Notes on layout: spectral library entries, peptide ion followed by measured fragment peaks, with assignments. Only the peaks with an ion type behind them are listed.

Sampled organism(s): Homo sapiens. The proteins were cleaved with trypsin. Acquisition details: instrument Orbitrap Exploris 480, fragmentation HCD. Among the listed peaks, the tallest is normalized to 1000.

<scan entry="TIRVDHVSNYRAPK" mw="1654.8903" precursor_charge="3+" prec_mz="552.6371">
<peak_mz>835.444 722.396 361.702 585.334 129.102 748.406 546.968 634.366 934.519 818.413 136.076 147.114 467.756 454.751 187.144 215.140 445.746 411.234 546.632 671.356 521.248 130.087</peak_mz>
<y>1000 753 585 470 279 191 156 135 133 131 112 109 105 90 88 87 65 64 62 62 61 59</y>
<annotation>"y7" "b6" "b6^2" "b5" "y1-18" "y6" "precursor-17^3" "y5" "y8" "y7-17" "imm Y" "y1" "y8^2" "b8^2" "a2" "b2" "b8-18^2" "b7^2" "precursor-18^3" "b11^2" "int(SNYR)" "y1-17"</annotation>
</scan>
Probability correct: 99%

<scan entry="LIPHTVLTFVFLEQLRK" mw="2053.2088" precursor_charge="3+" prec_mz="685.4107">
<peak_mz>120.081 235.119 933.551 673.399 199.180 786.483 129.102 544.354 1032.623 797.462 1280.736 467.278 1179.694 147.113 207.125 577.669 1393.823 857.517 393.744 233.165 227.175 610.019 1594.937 649.365 201.123 173.128 548.321 1593.941 914.538 261.158</peak_mz>
<y>1000 376 352 257 242 240 152 128 118 115 92 83 77 64 62 61 61 59 56 55 55 55 53 52 50 48 48 45 45 42</y>
<annotation>"imm F" "int(PH)" "y7" "y5" "a2" "y6" "y1-18" "y4" "y8" "y13^2" "y10" "y7^2" "y9" "y1" "int(PH-28)" "y14^3" "y11" "b8-18" "y6^2" "int(FL-28)" "b2" "y15^3" "y13 iso1" "int(PHTVLT)" "int(TV)" "int(TV-28)" "int(PHTVL)" "y13" "y15^2" "int(FL)"</annotation>
</scan>
Probability correct: 99%